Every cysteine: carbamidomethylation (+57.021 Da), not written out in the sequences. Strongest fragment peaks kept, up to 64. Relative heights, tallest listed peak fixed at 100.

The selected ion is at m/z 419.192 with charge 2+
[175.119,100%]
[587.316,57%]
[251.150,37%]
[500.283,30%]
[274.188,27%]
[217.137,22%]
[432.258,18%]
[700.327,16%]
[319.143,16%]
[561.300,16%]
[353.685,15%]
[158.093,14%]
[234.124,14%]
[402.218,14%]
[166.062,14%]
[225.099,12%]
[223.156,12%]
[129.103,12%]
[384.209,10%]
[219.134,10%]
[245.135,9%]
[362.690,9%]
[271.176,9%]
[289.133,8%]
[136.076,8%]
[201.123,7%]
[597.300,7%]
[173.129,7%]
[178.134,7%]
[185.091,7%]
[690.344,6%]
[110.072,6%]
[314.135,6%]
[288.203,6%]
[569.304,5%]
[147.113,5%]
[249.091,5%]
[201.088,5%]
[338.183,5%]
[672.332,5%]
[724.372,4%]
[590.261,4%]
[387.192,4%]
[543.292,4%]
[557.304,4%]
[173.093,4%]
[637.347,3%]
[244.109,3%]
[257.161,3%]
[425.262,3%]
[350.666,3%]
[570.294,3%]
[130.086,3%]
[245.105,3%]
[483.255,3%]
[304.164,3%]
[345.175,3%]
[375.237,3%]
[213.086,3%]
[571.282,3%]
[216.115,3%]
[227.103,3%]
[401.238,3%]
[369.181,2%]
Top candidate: M(ox)EEGSLR (confidence 0.99)
Molecular formula: C32H56N10O14S; Calculated mass: 836.3698 Da; Cleavages seen: 6 of 6; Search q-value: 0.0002; Residues the ladder does not order: none
Fragment assignments:
[175.119,100%] <y1>
[587.316,57%] <none>
[251.150,37%] <none>
[500.283,30%] <none>
[274.188,27%] <none>
[217.137,22%] <none>
[432.258,18%] <y4>
[700.327,16%] <none>
[319.143,16%] <none>
[561.300,16%] <y5>
[353.685,15%] <none>
[158.093,14%] <y1-NH3>
[234.124,14%] <none>
[402.218,14%] <none>
[166.062,14%] <none>
[225.099,12%] <none>
[223.156,12%] <none>
[129.103,12%] <none>
[384.209,10%] <none>
[219.134,10%] <none>
[245.135,9%] <none>
[362.690,9%] <none>
[271.176,9%] <y2-NH3>
[289.133,8%] <none>
[136.076,8%] <none>
[201.123,7%] <none>
[597.300,7%] <none>
[173.129,7%] <none>
[178.134,7%] <none>
[185.091,7%] <none>
[690.344,6%] <y6>
[110.072,6%] <none>
[314.135,6%] <none>
[288.203,6%] <y2>
[569.304,5%] <none>
[147.113,5%] <none>
[249.091,5%] <a2>
[201.088,5%] <none>
[338.183,5%] <none>
[672.332,5%] <y6-H2O>
[724.372,4%] <none>
[590.261,4%] <none>
[387.192,4%] <parent-CH4SO++>
[543.292,4%] <y5-H2O>
[557.304,4%] <none>
[173.093,4%] <none>
[637.347,3%] <none>
[244.109,3%] <none>
[257.161,3%] <none>
[425.262,3%] <none>
[350.666,3%] <none>
[570.294,3%] <none>
[130.086,3%] <none>
[245.105,3%] <none>
[483.255,3%] <none>
[304.164,3%] <none>
[345.175,3%] <none>
[375.237,3%] <y3>
[213.086,3%] <b2-CH4SO>
[571.282,3%] <none>
[216.115,3%] <none>
[227.103,3%] <none>
[401.238,3%] <none>
[369.181,2%] <none>
Likely co-fragmented peptide: LHSPEVR/2 at m/z 419.23, with 251.15 (b2), 274.19 (y2), 338.18 (b3), 500.28 (y4), 587.32 (y5), 724.37 (y6)

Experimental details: Sample from Moorella thermoacetica ATCC 39073. Digestion was done with trypsin. How were the spectra acquired? On Orbitrap Fusion Lumos, using HCD.